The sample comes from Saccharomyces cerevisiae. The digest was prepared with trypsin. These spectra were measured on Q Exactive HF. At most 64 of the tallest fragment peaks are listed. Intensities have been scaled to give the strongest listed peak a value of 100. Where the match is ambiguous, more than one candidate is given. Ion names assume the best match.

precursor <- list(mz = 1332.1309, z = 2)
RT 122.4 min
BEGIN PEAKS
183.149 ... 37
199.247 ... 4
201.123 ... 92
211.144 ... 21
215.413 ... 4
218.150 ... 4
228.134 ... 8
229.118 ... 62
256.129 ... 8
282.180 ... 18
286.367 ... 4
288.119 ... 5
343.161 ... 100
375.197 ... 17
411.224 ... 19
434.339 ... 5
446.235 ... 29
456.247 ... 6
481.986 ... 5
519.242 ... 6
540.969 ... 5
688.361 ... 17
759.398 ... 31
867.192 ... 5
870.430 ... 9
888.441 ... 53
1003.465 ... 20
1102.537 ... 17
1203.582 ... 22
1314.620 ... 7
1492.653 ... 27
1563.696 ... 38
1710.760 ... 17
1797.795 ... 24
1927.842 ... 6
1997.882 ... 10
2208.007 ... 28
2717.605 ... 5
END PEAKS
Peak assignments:
y3 +AER: 375.197
y4 +A: 446.235
y6 +LE: 688.361
y7 +A: 759.398
y8 +E: 888.441
y9 +D: 1003.465
y10 +V: 1102.537
y11 +T: 1203.582
y13 +C[Carbamidomethyl]E: 1492.653
y14 +A: 1563.696
y15 +F: 1710.760
y16 +S: 1797.795
y18 +AE: 1997.882
y20 +PI: 2208.007
b2 +DI: 229.118
b3 +N: 343.161
b4 +I: 456.247
y8-18: 870.430
a2: 201.123
internal IP-28: 183.149
internal IP: 211.144
internal IN: 228.134
internal PIA: 282.180
internal AES: 288.119
internal PIAE: 411.224
Assignment: DINIPIAESFAC[Carbamidomethyl]ETVDEALEAAER (very high, 99%)
Bonds covered: 16 of 23; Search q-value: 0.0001; Source protein: Carbamoyl phosphate synthase arginine-specific large chain (CPA2, P03965); Taxon: Saccharomyces cerevisiae; Neutral mass: 2662.247 Da